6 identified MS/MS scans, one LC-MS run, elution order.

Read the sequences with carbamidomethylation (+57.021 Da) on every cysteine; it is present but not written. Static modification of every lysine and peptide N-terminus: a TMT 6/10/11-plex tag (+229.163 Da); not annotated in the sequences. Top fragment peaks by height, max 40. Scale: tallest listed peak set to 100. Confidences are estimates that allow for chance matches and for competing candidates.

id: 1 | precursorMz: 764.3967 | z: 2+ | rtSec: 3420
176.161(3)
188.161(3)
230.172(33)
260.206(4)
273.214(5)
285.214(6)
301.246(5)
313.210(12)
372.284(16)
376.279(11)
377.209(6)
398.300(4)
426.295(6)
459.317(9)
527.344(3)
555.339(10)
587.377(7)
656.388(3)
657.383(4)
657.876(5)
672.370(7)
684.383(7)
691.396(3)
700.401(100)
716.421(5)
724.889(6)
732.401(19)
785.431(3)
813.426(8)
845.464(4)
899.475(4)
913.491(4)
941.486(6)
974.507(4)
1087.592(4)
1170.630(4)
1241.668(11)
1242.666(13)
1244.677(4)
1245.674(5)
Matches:
* M[+15.9949]IEEEQM[+15.9949]K 90%
Matched peaks:
376.279,y1 +K
377.209,b1 +M[+15.9949]
230.172,intact tag

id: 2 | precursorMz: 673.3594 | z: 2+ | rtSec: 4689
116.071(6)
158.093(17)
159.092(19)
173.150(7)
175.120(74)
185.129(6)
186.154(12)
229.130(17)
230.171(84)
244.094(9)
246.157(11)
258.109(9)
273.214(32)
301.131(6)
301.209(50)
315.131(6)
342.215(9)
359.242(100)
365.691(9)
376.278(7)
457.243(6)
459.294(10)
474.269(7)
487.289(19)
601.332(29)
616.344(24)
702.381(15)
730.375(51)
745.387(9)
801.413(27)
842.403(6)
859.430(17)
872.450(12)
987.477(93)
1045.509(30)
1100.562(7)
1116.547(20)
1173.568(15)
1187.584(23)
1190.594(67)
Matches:
* AWNEAADLAR 99%
Matched peaks:
175.120,y1 +R
246.157,y2 +A
359.242,y3 +L
474.269,y4 +D
616.344,y6 +AA
745.387,y7 +E
859.430,y8 +N
1045.509,y9 +W
301.209,b1 +A
487.289,b2 +W
601.332,b3 +N
730.375,b4 +E
801.413,b5 +A
872.450,b6 +A
987.477,b7 +D
1100.562,b8 +L
158.093,y1-NH3
229.130,y2-NH3
342.215,y3-NH3
457.243,y4-NH3
842.403,y8-NH3
273.214,a1
459.294,a2
702.381,a4
185.129,internal-LA
244.094,internal-NE
258.109,internal-AAD
301.131,internal-WN
315.131,internal-NEA
159.092,imm. W
230.171,intact tag

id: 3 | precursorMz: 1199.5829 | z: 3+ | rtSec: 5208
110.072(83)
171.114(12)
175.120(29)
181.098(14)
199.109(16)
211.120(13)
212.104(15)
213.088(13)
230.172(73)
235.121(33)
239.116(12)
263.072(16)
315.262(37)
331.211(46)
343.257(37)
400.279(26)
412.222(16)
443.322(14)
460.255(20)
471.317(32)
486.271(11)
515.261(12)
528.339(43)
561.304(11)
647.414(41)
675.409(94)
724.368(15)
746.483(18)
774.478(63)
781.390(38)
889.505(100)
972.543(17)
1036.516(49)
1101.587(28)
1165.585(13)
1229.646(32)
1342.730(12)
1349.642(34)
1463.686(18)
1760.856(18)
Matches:
* IGAGFVDM[+15.9949]EQIQTHPTVNPTDQTM[+15.9949]YTEGVR 90%
Matched peaks:
175.120,y1 +R
331.211,y3 +GV
460.255,y4 +E
561.304,y5 +T
724.368,y6 +Y
343.257,b1 +I
400.279,b2 +G
471.317,b3 +A
528.339,b4 +G
675.409,b5 +F
774.478,b6 +V
889.505,b7 +D
1165.585,b9 +M[+15.9949]E
1036.516,y9-CH4SO
1349.642,y12-CH4SO
1463.686,y13-CH4SO
1760.856,y16-CH4SO
972.543,b8-CH4SO
1101.587,b9-CH4SO
1229.646,b10-CH4SO
1342.730,b11-CH4SO
315.262,a1
443.322,a3
647.414,a5
746.483,a6
171.114,internal-PT-CO
181.098,internal-PT-H2O
199.109,internal-PT
211.120,internal-TH-CO
212.104,internal-NP
235.121,internal-HP
239.116,internal-TH
263.072,internal-DM[+15.9949]
412.222,internal-PTVN
110.072,imm. H
230.172,intact tag

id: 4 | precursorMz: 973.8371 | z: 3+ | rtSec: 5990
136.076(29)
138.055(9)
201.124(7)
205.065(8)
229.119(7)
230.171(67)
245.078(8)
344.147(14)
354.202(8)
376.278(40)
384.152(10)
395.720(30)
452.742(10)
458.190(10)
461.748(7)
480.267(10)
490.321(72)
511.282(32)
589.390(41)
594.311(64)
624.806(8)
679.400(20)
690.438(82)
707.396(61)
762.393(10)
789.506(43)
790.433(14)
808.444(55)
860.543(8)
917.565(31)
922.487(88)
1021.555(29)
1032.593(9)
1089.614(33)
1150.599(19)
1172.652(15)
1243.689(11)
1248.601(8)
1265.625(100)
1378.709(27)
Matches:
* SYNITNVEDLYAAM[+15.9949]GDGAVTVNK 99%
Matched peaks:
376.278,y1 +K
490.321,y2 +N
589.390,y3 +V
690.438,y4 +T
789.506,y5 +V
860.543,y6 +A
917.565,y7 +G
1032.593,y8 +D
1089.614,y9 +G
480.267,b2 +SY
594.311,b3 +N
707.396,b4 +I
808.444,b5 +T
922.487,b6 +N
1021.555,b7 +V
1150.599,b8 +E
1265.625,b9 +D
1378.709,b10 +L
1172.652,y10-CH4SO
1243.689,y11-CH4SO
762.393,y13-H2O++
790.433,b5-H2O
1248.601,b9-NH3
679.400,a4
201.124,internal-VT
205.065,internal-M[+15.9949]G
229.119,internal-VE
245.078,internal-ED
344.147,internal-VED
458.190,internal-NVED
136.076,imm. Y
230.171,intact tag

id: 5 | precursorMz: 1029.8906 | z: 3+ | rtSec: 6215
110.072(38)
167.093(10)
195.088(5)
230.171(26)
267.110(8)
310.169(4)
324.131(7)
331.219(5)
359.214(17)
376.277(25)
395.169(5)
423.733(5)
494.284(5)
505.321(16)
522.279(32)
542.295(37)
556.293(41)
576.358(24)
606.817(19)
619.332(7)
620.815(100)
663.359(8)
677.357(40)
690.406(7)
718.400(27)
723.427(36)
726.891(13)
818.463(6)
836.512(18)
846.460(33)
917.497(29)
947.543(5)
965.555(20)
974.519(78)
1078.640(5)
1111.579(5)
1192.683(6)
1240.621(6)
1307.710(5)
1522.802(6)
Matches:
* EYPVQAGHELVISQDNIEIFAEK 99%
Matched peaks:
376.277,y1 +K
505.321,y2 +E
576.358,y3 +A
723.427,y4 +F
836.512,y5 +I
965.555,y6 +E
1078.640,y7 +I
1192.683,y8 +N
1307.710,y9 +D
1522.802,y11 +SQ
359.214,b1 +E
522.279,b2 +Y
619.332,b3 +P
718.400,b4 +V
846.460,b5 +Q
917.497,b6 +A
974.519,b7 +G
1111.579,b8 +H
556.293,b8++
1240.621,b9 +E
620.815,b9++
677.357,b10++ +L
726.891,b11++ +V
947.543,y6-H2O
331.219,a1
494.284,a2
690.406,a4
818.463,a5
167.093,internal-GH-CO
195.088,internal-GH
267.110,internal-HE
324.131,internal-GHE
395.169,internal-AGHE
110.072,imm. H
230.171,intact tag

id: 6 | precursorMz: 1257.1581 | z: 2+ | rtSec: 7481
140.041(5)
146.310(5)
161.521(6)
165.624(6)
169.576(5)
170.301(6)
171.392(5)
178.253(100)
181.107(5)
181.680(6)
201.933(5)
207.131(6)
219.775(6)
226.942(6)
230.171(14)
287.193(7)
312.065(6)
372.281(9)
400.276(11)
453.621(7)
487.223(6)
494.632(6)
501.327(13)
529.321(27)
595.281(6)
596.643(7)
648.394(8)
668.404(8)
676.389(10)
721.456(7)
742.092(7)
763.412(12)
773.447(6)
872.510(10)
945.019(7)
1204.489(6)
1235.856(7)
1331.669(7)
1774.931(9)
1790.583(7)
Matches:
* GLEFPVVFLGGM[+15.9949]EEGIFPSSR 90%
Matched peaks:
763.412,y7
287.193,b1 +G
400.276,b2 +L
529.321,b3 +E
676.389,b4 +F
773.447,b5 +P
872.510,b6 +V
1331.669,y13-CH4SO
372.281,a2
501.327,a3
648.394,a4
230.171,intact tag

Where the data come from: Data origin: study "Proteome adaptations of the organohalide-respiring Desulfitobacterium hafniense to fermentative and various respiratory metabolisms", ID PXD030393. Sample origin: Desulfitobacterium hafniense DCB-2. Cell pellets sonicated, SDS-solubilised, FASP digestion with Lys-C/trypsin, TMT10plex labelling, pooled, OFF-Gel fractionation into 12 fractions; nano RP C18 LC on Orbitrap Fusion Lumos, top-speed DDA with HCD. The sample: strain: DCB-2; material: cells; extract: OFF-Gel peptide fraction; fraction: 01. The digesting enzyme was trypsin. Fragment spectra were generated by HCD and measured on Orbitrap Fusion Lumos.